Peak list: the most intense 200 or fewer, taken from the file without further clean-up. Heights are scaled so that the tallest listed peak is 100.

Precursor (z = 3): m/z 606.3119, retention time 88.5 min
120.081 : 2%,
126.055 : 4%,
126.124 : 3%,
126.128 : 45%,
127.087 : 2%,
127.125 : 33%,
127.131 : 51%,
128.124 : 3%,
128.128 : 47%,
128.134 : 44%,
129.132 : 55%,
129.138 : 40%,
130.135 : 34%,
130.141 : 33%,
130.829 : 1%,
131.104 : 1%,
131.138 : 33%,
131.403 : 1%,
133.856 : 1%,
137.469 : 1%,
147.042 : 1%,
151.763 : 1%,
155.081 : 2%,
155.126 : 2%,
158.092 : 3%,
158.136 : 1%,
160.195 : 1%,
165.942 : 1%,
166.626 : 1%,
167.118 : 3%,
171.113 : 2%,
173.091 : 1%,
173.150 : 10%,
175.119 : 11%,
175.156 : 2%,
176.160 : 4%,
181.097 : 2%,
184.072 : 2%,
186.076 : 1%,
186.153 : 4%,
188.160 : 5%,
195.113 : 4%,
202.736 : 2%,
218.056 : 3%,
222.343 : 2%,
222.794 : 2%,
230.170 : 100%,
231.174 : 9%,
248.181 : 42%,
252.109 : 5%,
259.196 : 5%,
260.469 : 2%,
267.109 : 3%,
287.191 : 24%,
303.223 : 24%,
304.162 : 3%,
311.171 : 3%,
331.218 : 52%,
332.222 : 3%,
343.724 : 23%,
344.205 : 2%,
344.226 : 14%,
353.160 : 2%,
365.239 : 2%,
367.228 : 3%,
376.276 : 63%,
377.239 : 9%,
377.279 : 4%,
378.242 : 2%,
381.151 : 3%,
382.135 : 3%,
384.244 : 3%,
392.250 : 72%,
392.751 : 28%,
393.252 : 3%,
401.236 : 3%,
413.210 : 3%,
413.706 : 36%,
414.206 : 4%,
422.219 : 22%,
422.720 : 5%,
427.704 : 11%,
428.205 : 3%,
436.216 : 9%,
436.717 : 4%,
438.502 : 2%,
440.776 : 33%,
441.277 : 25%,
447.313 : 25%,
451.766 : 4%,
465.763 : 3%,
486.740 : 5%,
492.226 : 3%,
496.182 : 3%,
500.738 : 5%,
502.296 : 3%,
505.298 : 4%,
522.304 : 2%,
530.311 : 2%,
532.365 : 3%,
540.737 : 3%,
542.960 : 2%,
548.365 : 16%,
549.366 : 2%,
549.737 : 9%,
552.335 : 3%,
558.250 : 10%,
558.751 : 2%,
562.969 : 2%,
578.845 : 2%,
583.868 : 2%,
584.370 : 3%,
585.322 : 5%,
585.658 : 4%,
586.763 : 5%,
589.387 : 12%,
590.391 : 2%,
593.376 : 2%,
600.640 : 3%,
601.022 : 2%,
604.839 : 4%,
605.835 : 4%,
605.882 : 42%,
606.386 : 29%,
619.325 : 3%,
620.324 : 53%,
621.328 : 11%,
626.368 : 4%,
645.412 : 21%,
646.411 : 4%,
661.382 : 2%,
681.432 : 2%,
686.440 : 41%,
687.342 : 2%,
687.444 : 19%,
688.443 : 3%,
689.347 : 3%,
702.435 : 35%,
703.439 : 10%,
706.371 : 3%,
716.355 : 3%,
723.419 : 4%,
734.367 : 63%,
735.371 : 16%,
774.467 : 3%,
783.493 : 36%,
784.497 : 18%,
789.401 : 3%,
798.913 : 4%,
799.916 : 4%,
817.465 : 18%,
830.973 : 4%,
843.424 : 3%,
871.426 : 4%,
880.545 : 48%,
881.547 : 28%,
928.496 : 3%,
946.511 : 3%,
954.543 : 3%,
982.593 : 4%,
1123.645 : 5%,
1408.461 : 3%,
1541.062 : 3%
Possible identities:
1) [TMT6plex]-FQDNHEDGPTAK[TMT6plex] - almost certain, 99%
Elemental formula: C73[13C]8H123N19[15N]2O26; Calculated mass: 1815.9157 Da; Species: Homo sapiens; Residues whose order the peaks leave open: none
Marked peaks: F immonium = 120.081 | tag reporter = 126.124 | tag reporter = 126.128 | tag reporter = 127.125 | tag reporter = 127.131 | tag reporter = 128.124 | tag reporter = 128.128 | tag reporter = 128.134 | tag reporter = 129.132 | tag reporter = 129.138 | tag reporter = 130.135 | tag reporter = 130.141 | tag reporter = 131.138 | whole tag = 230.170 | whole tag iso1 = 231.174 | y1 = 376.276 | b1 = 377.239 | y1 iso1 = 377.279 | b1 iso1 = 378.242 | internal-NHE = 381.151 | internal-HED = 382.135 | b5-17(2+) = 427.704 | b5-17(2+) iso1 = 428.205 | b5(2+) = 436.216 | b5(2+) iso1 = 436.717 | y2 = 447.313 | b6-17(2+) = 492.226 | internal-DNHE = 496.182 | b6(2+) = 500.738 | b2 = 505.298 | y3 = 548.365 | y3 iso1 = 549.366 | b7-17(2+) = 549.737 | b7(2+) = 558.250 | b7(2+) iso1 = 558.751 | b8(2+) = 586.763 | p-17(3+) = 600.640 | b3 = 620.324 | b3 iso1 = 621.328 | y4 = 645.412 | y4 iso1 = 646.411 | y5 = 702.435 | y5 iso1 = 703.439 | a4 = 706.371 | b4-18 = 716.355 | b4 = 734.367 | b4 iso1 = 735.371 | y6 = 817.465 | b5 = 871.426 | y7-18 = 928.496 | y7 = 946.511

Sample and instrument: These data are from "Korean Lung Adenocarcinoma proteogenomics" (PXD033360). The material is from Homo sapiens. Experimental condition: material: lung tissue; clinical group: never-smoker lung adenocarcinoma without EGFR or ALK alteration; extract: tryptic peptides, high-pH reversed-phase fraction, global proteome; fraction: 3. Protein digestion was performed with trypsin. Fragment spectra were generated by HCD and measured on Q Exactive.